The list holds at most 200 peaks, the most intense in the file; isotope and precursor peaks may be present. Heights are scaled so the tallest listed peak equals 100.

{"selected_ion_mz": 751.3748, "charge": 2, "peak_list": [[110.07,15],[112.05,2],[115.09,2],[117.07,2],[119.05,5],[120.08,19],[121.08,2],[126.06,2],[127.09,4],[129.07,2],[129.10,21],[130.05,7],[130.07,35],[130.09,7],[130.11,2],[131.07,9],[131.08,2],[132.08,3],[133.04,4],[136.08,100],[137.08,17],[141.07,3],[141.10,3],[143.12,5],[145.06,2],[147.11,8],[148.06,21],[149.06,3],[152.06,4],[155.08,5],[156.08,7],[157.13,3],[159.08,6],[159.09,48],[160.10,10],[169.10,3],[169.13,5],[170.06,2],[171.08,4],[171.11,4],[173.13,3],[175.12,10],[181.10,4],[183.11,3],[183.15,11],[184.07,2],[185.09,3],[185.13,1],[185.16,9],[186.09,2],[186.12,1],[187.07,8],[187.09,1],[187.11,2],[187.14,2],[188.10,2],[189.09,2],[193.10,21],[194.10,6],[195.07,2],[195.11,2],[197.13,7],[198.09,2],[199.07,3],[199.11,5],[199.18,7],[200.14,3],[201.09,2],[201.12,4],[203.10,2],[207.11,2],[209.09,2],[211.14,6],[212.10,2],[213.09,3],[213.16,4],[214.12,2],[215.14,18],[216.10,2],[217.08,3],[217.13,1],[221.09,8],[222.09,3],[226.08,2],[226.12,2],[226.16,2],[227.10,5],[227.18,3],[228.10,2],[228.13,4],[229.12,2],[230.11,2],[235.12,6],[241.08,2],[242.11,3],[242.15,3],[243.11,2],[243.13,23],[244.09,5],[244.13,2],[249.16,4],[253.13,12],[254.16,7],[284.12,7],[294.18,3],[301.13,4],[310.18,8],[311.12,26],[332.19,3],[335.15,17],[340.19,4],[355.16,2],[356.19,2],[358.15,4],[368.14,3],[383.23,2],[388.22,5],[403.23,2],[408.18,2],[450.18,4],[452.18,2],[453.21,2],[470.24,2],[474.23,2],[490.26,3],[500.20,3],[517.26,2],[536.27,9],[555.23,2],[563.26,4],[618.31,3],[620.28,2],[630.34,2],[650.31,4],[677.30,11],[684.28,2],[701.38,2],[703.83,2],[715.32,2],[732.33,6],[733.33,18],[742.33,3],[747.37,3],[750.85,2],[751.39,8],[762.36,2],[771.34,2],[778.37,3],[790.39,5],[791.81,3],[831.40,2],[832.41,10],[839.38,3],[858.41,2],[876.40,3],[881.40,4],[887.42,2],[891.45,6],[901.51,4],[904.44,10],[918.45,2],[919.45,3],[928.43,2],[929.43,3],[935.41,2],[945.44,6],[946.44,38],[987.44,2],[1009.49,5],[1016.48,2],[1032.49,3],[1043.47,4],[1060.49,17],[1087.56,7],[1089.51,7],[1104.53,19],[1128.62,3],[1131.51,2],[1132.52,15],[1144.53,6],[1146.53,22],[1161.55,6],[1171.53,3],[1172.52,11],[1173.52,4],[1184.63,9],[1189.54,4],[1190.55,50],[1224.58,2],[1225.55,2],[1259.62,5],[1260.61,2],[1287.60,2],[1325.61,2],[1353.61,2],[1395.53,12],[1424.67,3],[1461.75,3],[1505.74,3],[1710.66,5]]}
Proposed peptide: LEIGGQNLNLDC(cam)R [0.90]
Modified residues: carbamidomethylation on C12; Elemental formula: C61H104N20O22S; Mass error: -0.3 ppm; Protein match: Beta-secretase 2 (Bace2, Q9JL18); Residues the ladder does not order: L1-E2
Assignments: 133.04 = immonium C(cam) | 175.12 = y1 | 215.14 = a2 | 243.13 = b2 | 244.13 = b2 M+1 | 335.15 = y2 | 450.18 = y3 | 563.26 = y4 | 677.30 = y5 | 790.39 = y6 | 904.44 = y7 | 1032.49 = y8 | 1089.51 = y9 | 1146.53 = y10 | 1259.62 = y11

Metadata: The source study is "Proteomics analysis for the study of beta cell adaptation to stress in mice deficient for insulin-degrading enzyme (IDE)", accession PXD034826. In terms of species, the sample is from Mus musculus. The sample: strain: NOD; material: pancreatic islets. Digestion enzyme: trypsin. What were the spectra measured on? timsTOF. Where isotope peaks gave a fragment's charge, it was converted to its singly charged m/z.